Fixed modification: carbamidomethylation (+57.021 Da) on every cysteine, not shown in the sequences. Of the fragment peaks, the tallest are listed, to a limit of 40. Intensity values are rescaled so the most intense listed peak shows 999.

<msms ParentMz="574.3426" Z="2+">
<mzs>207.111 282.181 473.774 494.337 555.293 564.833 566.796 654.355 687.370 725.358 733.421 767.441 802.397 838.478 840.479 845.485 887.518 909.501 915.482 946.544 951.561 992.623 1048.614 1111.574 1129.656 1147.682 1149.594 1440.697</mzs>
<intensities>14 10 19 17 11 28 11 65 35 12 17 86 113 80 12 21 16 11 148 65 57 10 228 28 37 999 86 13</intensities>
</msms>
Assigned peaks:
1147.682 precursor
1048.614 y9
767.441 y6
838.478 y7
654.355 y5
951.561 y8
494.337 b5
555.293 y4
992.623 b9
282.181 internal PLA
Peptide: VPLAIVNK[+86.0368]AH
Certainty: high
Mods: hydroxyisobutyrylation on K8
Molecular formula: C53H90N14O14
Calculated mass: 1146.6761 Da
Precursor mass error: -4.7 ppm
Explained intensity: 70%
Bonds covered: 7 of 9
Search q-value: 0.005
Species: Mus musculus
Neutral mass: 1146.671 Da
Termini: one end was not made by the enzyme

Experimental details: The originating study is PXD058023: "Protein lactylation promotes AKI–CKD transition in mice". Source species: Mus musculus. Conditions of this sample: material: kidney. The protease here was trypsin. The peptides were measured on timsTOF Pro. Processing: isotope clusters collapsed and converted to charge 1; other peaks left as measured.